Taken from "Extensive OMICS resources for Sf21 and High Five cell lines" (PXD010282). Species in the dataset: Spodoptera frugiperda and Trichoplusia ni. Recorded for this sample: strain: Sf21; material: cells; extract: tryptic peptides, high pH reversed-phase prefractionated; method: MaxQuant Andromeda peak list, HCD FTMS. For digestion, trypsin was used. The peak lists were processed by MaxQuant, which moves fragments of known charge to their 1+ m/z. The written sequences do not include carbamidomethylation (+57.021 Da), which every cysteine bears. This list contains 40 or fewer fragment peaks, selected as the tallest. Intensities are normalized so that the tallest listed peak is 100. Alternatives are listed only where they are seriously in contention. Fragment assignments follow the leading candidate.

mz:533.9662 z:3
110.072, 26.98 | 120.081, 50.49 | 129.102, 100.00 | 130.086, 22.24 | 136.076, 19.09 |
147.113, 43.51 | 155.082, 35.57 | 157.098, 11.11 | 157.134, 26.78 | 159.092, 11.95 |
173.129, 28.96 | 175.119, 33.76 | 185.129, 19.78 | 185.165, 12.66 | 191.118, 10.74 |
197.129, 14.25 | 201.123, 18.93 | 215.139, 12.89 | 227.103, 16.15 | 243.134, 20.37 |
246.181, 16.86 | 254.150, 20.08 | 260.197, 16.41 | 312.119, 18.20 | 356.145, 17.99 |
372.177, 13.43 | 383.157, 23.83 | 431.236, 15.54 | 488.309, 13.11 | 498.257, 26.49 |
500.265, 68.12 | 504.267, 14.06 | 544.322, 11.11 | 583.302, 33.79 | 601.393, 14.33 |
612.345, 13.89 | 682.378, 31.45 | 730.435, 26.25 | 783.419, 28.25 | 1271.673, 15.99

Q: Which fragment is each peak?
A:
mz,ion
129.102,y1-H2O
130.086,y1-NH3
147.113,y1
173.129,a2
201.123,b2
246.181,y2
356.145,internal PEE
372.177,internal EIE
488.309,y4
601.393,y5
730.435,y6
1271.673,y11

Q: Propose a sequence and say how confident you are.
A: VTKPEESVEIELVK, 0.99

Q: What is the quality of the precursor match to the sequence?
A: The m/z should be 533.9662 in theory, so the error is 0.0 ppm.

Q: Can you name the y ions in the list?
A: y1, y2, y4, y5, y6 and y11.

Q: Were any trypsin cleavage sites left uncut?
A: No missed sites.

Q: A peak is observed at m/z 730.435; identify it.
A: m/z 730.435: y6, the last 6 residues (EIELVK), charge 1+.